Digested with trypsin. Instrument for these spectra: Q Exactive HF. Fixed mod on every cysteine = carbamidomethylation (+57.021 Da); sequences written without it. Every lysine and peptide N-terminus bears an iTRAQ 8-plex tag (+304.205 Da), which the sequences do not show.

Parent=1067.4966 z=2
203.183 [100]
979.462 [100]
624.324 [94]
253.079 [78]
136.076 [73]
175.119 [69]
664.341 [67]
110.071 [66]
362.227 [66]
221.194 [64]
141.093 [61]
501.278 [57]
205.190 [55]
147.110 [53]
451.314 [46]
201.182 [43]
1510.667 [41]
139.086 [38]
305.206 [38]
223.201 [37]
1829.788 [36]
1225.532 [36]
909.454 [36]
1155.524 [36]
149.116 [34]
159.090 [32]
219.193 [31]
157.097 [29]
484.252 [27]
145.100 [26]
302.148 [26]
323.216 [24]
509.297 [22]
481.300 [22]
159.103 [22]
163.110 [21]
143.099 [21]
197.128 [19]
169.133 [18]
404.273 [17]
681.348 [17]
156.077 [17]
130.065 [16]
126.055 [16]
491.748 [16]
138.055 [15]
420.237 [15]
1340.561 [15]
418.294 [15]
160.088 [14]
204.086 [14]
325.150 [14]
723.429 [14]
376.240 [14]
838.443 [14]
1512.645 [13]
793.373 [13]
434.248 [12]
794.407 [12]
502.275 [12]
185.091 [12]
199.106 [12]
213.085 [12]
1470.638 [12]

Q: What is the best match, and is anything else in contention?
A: GFDGLDMDWEYPTQR
Estimated confidence: high, 99%
Other candidates: none found

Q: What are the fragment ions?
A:
ion	m/z
imm. Y	136.08
imm. W	159.09
y1	175.12
b1	362.23
a2	481.30
y4-NH3	484.25
y4	501.28
b2	509.30
b3	624.32
y5	664.34
b4	681.35
y6	793.37
b6	909.45
y7	979.46
b8	1155.52
y9	1225.53
y10	1340.56
b10	1470.64
y12	1510.67